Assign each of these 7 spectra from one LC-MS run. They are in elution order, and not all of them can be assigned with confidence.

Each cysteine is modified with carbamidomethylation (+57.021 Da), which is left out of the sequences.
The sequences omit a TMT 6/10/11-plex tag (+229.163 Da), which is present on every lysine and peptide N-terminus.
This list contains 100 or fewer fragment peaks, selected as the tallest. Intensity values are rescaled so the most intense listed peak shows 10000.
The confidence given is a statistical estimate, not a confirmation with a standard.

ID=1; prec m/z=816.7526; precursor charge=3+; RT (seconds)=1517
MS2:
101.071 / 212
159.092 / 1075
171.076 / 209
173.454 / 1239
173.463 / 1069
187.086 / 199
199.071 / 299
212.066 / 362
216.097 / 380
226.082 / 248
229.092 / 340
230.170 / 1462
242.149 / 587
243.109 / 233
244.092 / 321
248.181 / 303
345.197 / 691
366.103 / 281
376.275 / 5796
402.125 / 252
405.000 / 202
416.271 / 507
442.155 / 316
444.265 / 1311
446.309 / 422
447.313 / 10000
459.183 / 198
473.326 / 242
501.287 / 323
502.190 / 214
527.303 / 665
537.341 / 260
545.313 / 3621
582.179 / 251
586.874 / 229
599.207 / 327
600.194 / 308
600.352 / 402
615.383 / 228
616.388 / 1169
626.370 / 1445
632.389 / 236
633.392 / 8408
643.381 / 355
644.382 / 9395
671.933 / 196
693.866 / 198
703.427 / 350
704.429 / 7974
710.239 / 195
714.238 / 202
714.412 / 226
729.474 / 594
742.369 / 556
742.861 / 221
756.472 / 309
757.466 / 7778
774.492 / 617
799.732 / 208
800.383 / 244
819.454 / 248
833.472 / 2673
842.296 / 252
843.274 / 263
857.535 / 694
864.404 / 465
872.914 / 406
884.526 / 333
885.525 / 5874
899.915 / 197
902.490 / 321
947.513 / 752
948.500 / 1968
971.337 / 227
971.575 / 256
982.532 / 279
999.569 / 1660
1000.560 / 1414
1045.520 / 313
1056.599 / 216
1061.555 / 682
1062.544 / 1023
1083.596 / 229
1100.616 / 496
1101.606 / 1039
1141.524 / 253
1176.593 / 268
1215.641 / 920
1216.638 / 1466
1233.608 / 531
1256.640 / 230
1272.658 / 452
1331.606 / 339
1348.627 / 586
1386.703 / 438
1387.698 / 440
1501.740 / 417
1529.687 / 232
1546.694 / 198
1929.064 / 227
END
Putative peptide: DVTVLQNTDGNN[Deamidated]NEAWAK - 0.65 or DVTVLQNTDGNNN[Deamidated]EAWAK - 0.30 or DVTVLQNTDGN[Deamidated]NNEAWAK - 0.05
The doubt is over which residue is modified.
Peak labels (top candidate):
y1 +K 376.275
y2 +A 447.313
y3 +W 633.392
y4 +A 704.429
y5 +E 833.472
y6 +N 947.513
y7 +N[Deamidated] 1062.544
y8 +N 1176.593
y9 +G 1233.608
y10 +D 1348.627
b1 +D 345.197
b2 +V 444.265
b3 +T 545.313
b4 +V 644.382
b5 +L 757.466
b6 +Q 885.525
b7 +N 999.569
b8 +T 1100.616
b9 +D 1215.641
b10 +G 1272.658
b11 +N 1386.703
b12 +N[Deamidated] 1501.740
y3-H2O 615.383
y7-NH3 1045.520
y10-NH3 1331.606
y12-NH3 1546.694
b3-H2O 527.303
b4-H2O 626.370
b7-NH3 982.532
b8-NH3 1083.596
a2 416.271
a4 616.388
a5 729.474
a6 857.535
a7 971.575
internal NT 216.097
internal NE-H2O 226.082
internal LQ 242.149
internal QN 243.109
internal NE 244.092
internal DGNN[Deamidated] 402.125
internal QNTD 459.183
Imm-Q 101.071
Imm-W 159.092
intact tag 230.170
b11 iso1 1387.698

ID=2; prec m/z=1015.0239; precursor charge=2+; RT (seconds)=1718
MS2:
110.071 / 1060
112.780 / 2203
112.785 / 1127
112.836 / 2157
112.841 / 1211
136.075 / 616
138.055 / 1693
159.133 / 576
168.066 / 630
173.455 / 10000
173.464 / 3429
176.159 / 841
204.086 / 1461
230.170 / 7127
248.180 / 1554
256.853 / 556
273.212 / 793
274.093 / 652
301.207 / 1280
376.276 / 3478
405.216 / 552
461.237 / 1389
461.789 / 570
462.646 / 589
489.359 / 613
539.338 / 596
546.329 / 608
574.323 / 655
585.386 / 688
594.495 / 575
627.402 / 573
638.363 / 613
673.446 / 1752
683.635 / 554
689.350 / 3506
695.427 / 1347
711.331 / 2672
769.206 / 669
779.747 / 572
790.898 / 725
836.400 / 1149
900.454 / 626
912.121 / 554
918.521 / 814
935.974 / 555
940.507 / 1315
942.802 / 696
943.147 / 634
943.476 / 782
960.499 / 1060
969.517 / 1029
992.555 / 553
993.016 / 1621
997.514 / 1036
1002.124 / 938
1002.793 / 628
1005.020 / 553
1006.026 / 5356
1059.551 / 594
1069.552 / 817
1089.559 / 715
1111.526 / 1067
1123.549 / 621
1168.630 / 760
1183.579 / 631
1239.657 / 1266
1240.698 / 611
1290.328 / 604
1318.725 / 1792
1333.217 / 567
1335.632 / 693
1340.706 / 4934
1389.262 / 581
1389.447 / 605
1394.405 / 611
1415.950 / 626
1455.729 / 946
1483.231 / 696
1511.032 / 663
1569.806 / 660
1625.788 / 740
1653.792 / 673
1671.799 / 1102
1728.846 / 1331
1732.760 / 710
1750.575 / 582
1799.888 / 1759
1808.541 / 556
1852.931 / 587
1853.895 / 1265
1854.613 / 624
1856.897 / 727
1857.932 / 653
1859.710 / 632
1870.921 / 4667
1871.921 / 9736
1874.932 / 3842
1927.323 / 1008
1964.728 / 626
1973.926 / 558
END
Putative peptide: ACLDTAVENMPSLK plus a sodium ion in place of a proton (+21.982 Da), site not determined - 0.90
Peak labels:
y1 +K 376.276
y2 +L 489.359
y4 +PS 673.446
y6 +NM 918.521
y7 +E[Cation:Na] 1069.552
y8 +V 1168.630
y9 +A 1239.657
y10 +T 1340.706
y11 +D 1455.729
y13 +CL 1728.846
b1 +A 301.207
b2 +C 461.237
b3 +L 574.323
b4 +D 689.350
b7 +TAV 960.499
b8 +E[Cation:Na] 1111.526
b13 1653.792
a1 273.212
a3 546.329
a13 1625.788
prec-H2O 2+ 1006.026
intact tag 230.170

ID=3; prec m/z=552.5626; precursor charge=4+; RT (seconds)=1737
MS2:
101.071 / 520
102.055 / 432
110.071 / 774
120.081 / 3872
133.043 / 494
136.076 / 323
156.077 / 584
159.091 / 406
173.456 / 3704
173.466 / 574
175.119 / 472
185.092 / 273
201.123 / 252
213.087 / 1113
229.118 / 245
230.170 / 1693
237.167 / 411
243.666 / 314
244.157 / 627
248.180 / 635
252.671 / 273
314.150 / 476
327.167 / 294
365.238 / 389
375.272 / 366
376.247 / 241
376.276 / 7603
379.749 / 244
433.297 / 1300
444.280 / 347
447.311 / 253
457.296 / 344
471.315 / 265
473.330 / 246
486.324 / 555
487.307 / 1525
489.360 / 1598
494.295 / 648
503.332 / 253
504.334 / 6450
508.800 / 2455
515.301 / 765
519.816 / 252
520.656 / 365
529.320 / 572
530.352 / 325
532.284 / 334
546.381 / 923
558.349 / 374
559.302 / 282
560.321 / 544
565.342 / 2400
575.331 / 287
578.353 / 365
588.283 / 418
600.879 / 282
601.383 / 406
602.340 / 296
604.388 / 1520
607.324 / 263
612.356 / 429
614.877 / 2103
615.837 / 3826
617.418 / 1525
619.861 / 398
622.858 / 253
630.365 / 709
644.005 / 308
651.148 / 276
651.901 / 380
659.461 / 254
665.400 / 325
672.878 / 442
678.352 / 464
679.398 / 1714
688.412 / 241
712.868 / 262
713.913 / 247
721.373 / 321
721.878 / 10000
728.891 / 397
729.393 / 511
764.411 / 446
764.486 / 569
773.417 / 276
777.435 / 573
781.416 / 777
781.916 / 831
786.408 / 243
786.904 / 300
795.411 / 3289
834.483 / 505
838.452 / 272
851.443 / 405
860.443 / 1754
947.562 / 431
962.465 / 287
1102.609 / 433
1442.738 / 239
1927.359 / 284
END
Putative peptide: YLRDPLDQPDFLQK selected as M+1 - 0.99
PTMs: only the fixed ones
Calculated mass: 2205.2199 Da
Bond coverage: 7 of 13
Peak labels:
y1 +K 376.276
y2 +Q 504.334
y2 2+ 252.671
y3 +L 617.418
y4 +F 764.486
b6 2+ 494.295
b7 +D 1102.609
b8 2+ +Q 615.837
b10 +PD 1442.738
b10 2+ 721.878
b11 2+ +F 795.411
y2-H2O 486.324
y2-NH3 487.307
y2-NH3 2+ 244.157
b8-NH3 2+ 607.324
b10-H2O 2+ 712.868
b11-H2O 2+ 786.408
b11-NH3 2+ 786.904
a1 365.238
internal DP-CO 185.092
internal LD-CO 201.123
internal DP 213.087
internal LD 229.118
Imm-Q 101.071
Imm-F 120.081
Imm-Y 136.076
intact tag 230.170

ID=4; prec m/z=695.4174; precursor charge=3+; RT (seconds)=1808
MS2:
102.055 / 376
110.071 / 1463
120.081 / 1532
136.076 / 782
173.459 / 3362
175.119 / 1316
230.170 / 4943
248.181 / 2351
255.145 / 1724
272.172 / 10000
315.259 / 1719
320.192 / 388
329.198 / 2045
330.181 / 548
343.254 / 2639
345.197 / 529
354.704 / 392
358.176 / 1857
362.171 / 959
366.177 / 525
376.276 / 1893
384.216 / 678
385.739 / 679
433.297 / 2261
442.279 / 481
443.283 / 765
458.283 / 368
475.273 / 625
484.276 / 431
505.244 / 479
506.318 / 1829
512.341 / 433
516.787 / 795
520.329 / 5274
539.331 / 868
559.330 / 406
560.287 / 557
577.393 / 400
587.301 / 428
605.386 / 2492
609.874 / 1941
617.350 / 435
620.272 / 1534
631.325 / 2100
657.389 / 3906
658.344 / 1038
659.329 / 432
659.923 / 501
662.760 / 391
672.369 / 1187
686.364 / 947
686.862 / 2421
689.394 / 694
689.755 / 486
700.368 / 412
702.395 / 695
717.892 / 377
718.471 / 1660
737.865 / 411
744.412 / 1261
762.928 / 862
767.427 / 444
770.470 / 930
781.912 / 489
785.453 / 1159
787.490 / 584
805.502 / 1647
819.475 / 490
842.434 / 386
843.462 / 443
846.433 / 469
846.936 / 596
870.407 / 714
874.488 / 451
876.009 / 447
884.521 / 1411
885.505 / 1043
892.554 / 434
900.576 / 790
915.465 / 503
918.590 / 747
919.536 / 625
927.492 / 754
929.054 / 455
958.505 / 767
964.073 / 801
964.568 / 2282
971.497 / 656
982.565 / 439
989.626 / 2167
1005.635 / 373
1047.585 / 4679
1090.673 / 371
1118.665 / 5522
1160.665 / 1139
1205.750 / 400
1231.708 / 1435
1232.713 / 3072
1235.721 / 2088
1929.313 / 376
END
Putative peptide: no confident match

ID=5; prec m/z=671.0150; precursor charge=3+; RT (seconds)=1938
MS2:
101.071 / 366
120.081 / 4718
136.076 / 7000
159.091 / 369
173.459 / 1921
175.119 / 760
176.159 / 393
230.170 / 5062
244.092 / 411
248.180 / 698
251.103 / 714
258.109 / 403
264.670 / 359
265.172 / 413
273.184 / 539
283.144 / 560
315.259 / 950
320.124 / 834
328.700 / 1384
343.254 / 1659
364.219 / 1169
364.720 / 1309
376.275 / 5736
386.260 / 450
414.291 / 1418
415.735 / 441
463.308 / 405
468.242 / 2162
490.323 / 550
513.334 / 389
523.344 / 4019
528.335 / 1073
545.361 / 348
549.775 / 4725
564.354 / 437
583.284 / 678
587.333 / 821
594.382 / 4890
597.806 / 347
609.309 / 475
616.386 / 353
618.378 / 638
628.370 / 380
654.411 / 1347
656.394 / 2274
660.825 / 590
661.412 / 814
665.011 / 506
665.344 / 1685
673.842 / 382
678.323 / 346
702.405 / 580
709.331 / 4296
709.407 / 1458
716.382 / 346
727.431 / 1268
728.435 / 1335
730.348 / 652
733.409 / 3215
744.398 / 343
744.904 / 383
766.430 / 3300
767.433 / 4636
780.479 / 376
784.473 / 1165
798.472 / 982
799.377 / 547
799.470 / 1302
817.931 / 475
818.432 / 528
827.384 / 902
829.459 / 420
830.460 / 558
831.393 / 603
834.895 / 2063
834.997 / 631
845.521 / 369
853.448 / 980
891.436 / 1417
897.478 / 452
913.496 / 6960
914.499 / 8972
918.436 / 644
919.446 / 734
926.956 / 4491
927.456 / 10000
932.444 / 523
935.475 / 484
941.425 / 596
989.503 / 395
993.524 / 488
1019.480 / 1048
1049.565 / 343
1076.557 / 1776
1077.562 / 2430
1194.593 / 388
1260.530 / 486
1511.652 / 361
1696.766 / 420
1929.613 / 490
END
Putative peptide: not identified

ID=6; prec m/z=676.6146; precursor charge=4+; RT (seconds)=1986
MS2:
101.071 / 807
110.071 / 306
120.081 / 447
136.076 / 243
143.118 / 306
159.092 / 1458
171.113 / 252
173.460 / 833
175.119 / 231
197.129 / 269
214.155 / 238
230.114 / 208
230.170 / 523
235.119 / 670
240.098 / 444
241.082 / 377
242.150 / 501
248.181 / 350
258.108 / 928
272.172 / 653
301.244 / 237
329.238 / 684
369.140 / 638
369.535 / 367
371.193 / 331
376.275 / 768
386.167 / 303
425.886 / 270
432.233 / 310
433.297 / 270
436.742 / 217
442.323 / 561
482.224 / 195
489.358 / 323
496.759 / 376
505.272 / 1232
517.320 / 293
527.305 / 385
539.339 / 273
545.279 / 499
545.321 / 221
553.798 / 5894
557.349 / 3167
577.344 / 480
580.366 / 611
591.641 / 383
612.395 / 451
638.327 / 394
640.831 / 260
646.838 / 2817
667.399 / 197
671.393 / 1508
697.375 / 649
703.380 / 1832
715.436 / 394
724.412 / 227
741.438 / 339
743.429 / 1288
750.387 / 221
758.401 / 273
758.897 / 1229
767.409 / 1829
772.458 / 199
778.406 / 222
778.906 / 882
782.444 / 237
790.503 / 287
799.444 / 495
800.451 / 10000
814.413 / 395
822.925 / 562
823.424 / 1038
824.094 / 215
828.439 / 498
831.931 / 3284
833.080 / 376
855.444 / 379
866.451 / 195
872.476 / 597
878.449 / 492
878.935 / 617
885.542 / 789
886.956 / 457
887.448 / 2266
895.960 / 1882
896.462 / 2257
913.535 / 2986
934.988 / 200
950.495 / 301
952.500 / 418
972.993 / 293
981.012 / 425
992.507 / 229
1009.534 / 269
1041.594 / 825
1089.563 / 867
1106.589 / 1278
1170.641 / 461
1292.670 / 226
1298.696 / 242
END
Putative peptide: VLDWGLQEQLWPHMEALRPR - 0.99
PTMs: only the fixed ones
Calculated mass: 2702.4318 Da
Bond coverage: 17 of 19
Peak labels:
y1 +R 175.119
y2 +P 272.172
y5 +ALR 612.395
y6 +E 741.438
y7 +M 872.476
y7 2+ 436.742
y8 +H 1009.534
y8 2+ 505.272
y9 +P 1106.589
y9 2+ 553.798
y9 3+ 369.535
y10 +W 1292.670
y10 2+ 646.838
y11 2+ +L 703.380
y12 2+ +Q 767.409
y13 2+ +E 831.931
y14 2+ +Q 895.960
y15 2+ +L 952.500
y16 2+ +G 981.012
b1 +V 329.238
b2 +L 442.323
b3 +D 557.349
b4 +W 743.429
b5 +G 800.451
b6 +L 913.535
b7 +Q 1041.594
b8 +E 1170.641
b9 +Q 1298.696
y6-NH3 724.412
y7-NH3 855.444
y8-NH3 992.507
y8-NH3 2+ 496.759
y9-NH3 1089.563
y10-NH3 2+ 638.327
y12-H2O 2+ 758.401
y12-NH3 2+ 758.897
y13-H2O 2+ 822.925
y13-NH3 2+ 823.424
y14-H2O 2+ 886.956
y14-NH3 2+ 887.448
b3-H2O 539.339
b5-H2O 782.444
a1 301.244
a4 715.436
a5 772.458
a6 885.542
internal GL-CO 143.118
internal GL 171.113
internal LQ-CO 214.155
internal QE-CO 230.114
internal PH 235.119
internal QE-H2O 240.098
internal LQ 242.150
internal QE 258.108
internal LQE 371.193
internal QEQ 386.167
Imm-Q 101.071
Imm-H 110.071
Imm-W 159.092
intact tag 230.170
y14 2+ iso1 896.462

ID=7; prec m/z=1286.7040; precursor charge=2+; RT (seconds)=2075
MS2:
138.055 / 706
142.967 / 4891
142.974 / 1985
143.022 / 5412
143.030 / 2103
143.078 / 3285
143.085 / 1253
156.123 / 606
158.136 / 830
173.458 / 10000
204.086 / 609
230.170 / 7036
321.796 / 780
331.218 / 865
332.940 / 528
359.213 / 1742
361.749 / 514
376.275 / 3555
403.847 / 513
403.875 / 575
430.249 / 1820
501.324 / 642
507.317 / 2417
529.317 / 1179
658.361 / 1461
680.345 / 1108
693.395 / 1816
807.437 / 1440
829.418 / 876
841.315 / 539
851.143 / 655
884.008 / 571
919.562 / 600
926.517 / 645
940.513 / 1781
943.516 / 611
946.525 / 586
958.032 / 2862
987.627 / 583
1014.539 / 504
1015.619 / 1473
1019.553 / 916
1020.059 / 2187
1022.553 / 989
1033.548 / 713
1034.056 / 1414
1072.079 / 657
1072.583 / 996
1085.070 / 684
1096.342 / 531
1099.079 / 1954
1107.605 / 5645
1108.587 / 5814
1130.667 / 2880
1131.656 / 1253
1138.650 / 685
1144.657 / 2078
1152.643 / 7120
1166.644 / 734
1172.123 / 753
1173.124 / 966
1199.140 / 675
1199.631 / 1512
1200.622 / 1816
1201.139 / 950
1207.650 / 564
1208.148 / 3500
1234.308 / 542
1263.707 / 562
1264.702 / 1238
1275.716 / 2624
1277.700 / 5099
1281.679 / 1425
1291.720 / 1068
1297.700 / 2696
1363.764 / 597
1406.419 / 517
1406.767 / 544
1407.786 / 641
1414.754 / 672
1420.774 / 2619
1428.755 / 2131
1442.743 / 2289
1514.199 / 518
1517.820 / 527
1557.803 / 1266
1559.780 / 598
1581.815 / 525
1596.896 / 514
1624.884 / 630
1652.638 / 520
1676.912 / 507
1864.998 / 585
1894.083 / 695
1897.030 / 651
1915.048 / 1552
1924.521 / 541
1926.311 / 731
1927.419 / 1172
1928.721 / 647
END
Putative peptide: no reliable match

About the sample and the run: Sample source (organism): Homo sapiens. The study asks why semen from a short ejaculatory abstinence gives better sperm quality and IVF outcomes. Normal men gave a semen sample after 3–7 days of abstinence and a second one after 1–3 hours, and sperm proteomes and protein lysine modifications were compared between the two abstinence periods. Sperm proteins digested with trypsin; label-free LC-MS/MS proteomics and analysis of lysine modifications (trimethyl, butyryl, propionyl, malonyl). Sample details: material: sperm from semen; clinical group: normal. Enzyme: trypsin. MS2 spectra: HCD, acquired on Orbitrap Fusion.